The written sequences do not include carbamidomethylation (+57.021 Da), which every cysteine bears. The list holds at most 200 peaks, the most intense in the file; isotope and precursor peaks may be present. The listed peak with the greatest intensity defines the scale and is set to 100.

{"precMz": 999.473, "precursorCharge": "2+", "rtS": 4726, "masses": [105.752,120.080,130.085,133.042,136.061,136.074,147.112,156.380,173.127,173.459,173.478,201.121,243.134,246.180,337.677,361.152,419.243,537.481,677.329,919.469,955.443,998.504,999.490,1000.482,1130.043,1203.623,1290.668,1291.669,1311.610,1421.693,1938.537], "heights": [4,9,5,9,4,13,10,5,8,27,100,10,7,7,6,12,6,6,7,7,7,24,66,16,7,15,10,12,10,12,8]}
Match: SICSEMSGNLESGMVAVVK, probability 90%
Molecular formula: C81H140N22O30S3
Theoretical neutral mass: 1996.9268 Da
Intensity explained: 26%
Bonds covered: 8 of 18
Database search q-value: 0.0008
Taxon: Labeo rohita
Neutral mass: 1996.931 Da
Peak assignments:
ion	m/z
y1	147.112
y2	246.180
y9	919.469
y12	1203.623
y13	1290.668
y14	1421.693
b2	201.121
b3	361.152
y1-NH3	130.085
a2	173.127
imm(C(cam))	133.042
y13 M+1	1291.669

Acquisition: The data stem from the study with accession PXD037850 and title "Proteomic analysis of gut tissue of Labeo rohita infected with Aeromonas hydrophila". Organism(s): Labeo rohita. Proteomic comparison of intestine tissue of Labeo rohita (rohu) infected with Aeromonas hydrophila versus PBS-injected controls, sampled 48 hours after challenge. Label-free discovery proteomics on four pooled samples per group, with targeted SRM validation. Sample conditions: material: intestine tissue; treatment: vehicle (PBS injection); time: 48 hours post infection. Digestion of the proteins employed trypsin. Peptides were fragmented with HCD and the spectra were recorded on Orbitrap Fusion.